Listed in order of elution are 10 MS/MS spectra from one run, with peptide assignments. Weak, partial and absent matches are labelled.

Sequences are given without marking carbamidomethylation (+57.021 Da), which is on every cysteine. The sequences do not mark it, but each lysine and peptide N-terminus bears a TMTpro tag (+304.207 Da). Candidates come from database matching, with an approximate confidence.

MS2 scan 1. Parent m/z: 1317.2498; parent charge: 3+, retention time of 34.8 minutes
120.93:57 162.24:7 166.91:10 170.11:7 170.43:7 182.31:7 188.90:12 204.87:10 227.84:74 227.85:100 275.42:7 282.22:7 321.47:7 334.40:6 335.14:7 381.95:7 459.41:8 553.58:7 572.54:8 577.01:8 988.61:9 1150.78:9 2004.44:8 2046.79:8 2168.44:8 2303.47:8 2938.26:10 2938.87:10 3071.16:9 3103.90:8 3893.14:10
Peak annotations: none
Shortlist: no reliable match
Observed mass: 3948.728 Da

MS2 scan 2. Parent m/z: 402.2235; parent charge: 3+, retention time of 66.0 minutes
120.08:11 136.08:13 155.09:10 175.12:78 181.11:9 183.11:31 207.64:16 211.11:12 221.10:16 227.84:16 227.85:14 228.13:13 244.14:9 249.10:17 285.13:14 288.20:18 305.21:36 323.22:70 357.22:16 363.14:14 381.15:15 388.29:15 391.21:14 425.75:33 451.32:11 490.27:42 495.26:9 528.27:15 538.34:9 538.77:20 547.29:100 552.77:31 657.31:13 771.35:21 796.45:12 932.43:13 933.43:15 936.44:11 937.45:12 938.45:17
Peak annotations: none
Shortlist: unidentified
Observed mass: 1203.649 Da

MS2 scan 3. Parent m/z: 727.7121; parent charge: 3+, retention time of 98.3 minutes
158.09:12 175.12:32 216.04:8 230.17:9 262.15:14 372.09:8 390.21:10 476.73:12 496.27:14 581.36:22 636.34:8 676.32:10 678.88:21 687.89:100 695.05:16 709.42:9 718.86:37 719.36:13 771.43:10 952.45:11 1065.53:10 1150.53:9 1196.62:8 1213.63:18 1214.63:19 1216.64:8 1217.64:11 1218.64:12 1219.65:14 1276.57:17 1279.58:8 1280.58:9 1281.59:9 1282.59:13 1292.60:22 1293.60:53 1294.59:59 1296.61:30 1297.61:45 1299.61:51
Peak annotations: none
Shortlist: unknown
Observed mass: 2180.114 Da

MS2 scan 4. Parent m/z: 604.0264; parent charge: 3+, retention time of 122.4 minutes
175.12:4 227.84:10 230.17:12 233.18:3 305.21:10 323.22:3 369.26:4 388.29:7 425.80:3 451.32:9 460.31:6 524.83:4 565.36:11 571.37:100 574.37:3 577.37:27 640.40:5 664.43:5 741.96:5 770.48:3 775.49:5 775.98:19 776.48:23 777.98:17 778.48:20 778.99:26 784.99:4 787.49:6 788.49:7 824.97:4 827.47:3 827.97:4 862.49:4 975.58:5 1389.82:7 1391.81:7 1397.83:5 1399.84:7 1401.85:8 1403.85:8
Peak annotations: 305.21 = intact tag, 369.26 = b1++, 425.80 = b2++, 451.32 = y1, 460.31 = b3-H3PO4++, 524.83 = b4-H3PO4++, 565.36 = y2, 571.37 = precursor-H3PO4+++, 574.37 = b5-H3PO4++, 664.43 = y3, 862.49 = y5-H3PO4, 975.58 = y6-H3PO4
Shortlist: {"KLS[+79.9663]EVNK": "highly likely, 95%"}
Calculated mass: 1809.0583 Da | Organism: Homo sapiens | Observed mass: 1809.057 Da | Order taken from the database: S3-E4

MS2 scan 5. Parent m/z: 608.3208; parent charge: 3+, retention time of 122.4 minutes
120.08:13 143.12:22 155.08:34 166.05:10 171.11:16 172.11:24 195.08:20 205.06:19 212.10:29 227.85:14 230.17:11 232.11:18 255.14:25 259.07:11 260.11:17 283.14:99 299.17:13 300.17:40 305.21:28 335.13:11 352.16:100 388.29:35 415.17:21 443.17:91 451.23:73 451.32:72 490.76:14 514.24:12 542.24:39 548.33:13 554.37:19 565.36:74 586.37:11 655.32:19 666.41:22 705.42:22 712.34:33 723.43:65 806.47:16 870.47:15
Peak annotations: none
Shortlist: no reliable match
Observed mass: 1821.941 Da

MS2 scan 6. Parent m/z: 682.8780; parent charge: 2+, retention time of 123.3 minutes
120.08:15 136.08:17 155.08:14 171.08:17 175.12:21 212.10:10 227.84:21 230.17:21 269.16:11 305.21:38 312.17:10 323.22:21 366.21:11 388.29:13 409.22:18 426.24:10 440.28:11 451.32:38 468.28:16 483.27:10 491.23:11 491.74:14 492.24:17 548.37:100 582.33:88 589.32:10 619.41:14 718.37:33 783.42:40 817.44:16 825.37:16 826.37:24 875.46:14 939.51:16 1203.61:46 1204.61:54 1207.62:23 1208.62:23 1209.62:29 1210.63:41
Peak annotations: none
Shortlist: no peptide assigned
Observed mass: 1363.741 Da

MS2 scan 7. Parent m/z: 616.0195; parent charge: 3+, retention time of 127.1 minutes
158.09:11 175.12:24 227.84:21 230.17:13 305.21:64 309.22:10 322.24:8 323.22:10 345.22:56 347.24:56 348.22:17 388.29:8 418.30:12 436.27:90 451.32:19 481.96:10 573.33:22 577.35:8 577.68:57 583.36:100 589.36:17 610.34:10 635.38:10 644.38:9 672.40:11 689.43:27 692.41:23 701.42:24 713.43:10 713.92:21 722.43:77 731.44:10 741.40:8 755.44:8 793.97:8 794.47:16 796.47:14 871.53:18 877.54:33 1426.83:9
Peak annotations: none
Shortlist: no confident match
Observed mass: 1845.037 Da

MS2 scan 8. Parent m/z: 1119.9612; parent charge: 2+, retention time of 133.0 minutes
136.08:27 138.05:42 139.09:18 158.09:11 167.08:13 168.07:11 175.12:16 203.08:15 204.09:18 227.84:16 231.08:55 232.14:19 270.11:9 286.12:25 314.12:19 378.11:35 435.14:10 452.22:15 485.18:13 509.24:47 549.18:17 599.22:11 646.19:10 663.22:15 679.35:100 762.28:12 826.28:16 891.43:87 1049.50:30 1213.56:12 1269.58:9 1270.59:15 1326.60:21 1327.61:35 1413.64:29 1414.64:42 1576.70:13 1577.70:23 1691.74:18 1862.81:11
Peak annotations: none
Shortlist: unknown
Observed mass: 2237.908 Da

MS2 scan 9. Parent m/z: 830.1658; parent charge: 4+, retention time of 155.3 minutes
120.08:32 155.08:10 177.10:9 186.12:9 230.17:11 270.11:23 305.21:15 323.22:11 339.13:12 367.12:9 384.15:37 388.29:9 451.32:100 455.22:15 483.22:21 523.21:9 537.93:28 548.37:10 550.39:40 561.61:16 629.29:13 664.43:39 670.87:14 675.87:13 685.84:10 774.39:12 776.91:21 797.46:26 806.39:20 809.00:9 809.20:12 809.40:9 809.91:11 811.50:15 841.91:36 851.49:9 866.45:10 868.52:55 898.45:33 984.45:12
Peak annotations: none
Shortlist: none found
Observed mass: 3316.634 Da

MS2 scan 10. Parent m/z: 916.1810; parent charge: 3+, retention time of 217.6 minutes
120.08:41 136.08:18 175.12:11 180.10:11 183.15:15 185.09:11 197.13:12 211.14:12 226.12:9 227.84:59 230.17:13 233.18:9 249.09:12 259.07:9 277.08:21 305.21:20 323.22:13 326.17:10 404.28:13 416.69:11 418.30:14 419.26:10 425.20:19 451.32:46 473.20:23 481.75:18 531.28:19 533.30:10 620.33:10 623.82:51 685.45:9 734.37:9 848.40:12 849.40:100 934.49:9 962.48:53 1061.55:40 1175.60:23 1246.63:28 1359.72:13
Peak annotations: none
Shortlist: unknown
Observed mass: 2745.521 Da

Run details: The sample under study is from Homo sapiens. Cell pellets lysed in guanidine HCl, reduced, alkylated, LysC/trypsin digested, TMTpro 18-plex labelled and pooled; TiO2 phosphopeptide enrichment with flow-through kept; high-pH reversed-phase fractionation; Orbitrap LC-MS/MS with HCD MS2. Sample details: method: TMTpro 18-plex, Orbitrap HCD MS2. Proteolytic enzyme: trypsin. These are HCD spectra.